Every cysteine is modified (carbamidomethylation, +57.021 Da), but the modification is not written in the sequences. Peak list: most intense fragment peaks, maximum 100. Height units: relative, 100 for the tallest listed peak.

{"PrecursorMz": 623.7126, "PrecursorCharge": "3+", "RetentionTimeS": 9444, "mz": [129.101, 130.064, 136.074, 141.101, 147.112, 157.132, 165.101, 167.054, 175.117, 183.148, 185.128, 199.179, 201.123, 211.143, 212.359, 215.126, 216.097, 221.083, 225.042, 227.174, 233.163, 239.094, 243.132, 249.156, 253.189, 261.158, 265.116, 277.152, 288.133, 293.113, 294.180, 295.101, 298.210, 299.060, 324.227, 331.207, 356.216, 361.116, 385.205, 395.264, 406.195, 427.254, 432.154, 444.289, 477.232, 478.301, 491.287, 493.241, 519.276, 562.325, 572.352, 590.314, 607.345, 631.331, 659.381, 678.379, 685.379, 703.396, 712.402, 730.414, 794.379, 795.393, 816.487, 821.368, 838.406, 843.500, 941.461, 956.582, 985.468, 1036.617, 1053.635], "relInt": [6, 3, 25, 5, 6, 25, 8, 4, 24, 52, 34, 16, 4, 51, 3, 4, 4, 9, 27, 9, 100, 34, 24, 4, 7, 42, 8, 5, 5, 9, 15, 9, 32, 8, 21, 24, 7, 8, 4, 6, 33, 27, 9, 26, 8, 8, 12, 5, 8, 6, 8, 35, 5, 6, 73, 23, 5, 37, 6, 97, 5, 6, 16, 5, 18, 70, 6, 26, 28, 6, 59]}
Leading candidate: LAIIEYIPLLASQLGVR
Match confidence: secure, 99%
Mods: none
Chemical formula: C88H149N21O23
Mass error: +1.3 ppm
Cleavages seen: 12 of 16
Protein match: Protein phosphatase 2A structural subunit (GLYMA_20G114000, I1NFG9)
Location: 413-429
Organism: Glycine max
Identified fragments: immonium Y at 136.074, a2 at 157.132, y1 at 175.117, IP-CO internal at 183.148, b2 at 185.128, II-CO internal at 199.179, IP internal at 211.143, SQ internal at 216.097, II internal at 227.174, IE internal at 243.132, YI-CO internal at 249.156, EY-CO internal at 265.116, YI internal at 277.152, EY internal at 293.113, b3 at 298.210, IPL internal at 324.227, y3 at 331.207, IIE internal at 356.216, PLLA internal at 395.264, IEY internal at 406.195, AIIE internal at 427.254, y4 at 444.289, IIEY internal at 519.276, y5 at 572.352, y6 at 659.381, b6-H2O at 685.379, b6 at 703.396, y7-H2O at 712.402, y7 at 730.414, b7 at 816.487, y8 at 843.500, y9 at 956.582, y10-NH3 at 1036.617, y10 at 1053.635
Probable second peptide in the scan: FLFCAEAIFK/2 at m/z 623.32, with y1 at 147.112, b2 at 261.158, y2 at 294.180, y4 at 478.301, y5 at 607.345, y6 at 678.379, y7 at 838.406, y8 at 985.468

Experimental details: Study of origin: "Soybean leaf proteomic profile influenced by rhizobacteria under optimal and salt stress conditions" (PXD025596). Biological source: Glycine max. Soybean seeds were inoculated with the rhizobacteria Rhizobium sp. SL42, Hydrogenophaga sp. SL48, or both, with or without Bradyrhizobium japonicum, and grown under optimal or 150 mM NaCl conditions. Leaf proteomes were compared between inoculated and control plants to study growth promotion and salt stress responses. Protein cleavage by trypsin. Instrument of acquisition: Q Exactive HF.